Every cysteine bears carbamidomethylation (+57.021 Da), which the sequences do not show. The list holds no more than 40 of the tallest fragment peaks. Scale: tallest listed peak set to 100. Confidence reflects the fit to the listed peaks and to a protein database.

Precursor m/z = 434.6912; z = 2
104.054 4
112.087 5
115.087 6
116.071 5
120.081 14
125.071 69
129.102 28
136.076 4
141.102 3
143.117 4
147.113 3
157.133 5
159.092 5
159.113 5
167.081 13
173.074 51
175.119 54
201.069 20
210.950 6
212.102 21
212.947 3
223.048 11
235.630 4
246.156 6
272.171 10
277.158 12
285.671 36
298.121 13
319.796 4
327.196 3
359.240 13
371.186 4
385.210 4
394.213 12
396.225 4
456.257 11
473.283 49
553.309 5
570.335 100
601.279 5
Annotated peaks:
* 175.119 = y1 +R
* 246.156 = y2 +A
* 359.240 = y3 +L
* 473.283 = y4 +N
* 570.335 = y5 +P
* 285.671 = y5++
* 456.257 = y4-NH3
* 553.309 = y5-NH3
* 277.158 = y5-NH3++
* 201.069 = b2-H3PO4
* 298.121 = b3-H3PO4
* 212.102 = int(PN)
* 396.225 = int(PNLA)
* 104.054 = imm(M)
* 112.087 = imm(R-NH3)
Plausible peptides:
1. S[+79.9663]MPNLAR	99%
Calculated mass: 867.3674 Da
Share of listed intensity explained: 56%
From protein: SLAIN motif-containing protein 1 (SLAIN1, Q8ND83)
Location: 403-409
Stretches of unproven order: S1-M2

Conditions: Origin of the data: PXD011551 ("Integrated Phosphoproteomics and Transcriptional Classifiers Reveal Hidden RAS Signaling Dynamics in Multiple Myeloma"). The specimen is from Homo sapiens. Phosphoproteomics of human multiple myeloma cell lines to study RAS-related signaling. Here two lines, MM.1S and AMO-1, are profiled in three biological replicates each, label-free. Experimental condition: health: multiple myeloma; strain: MM.1S; extract: phosphopeptide enrichment (Fe3+-IMAC). Protease: trypsin. The fragmentation method was HCD, and the measurements were made on Q Exactive Plus.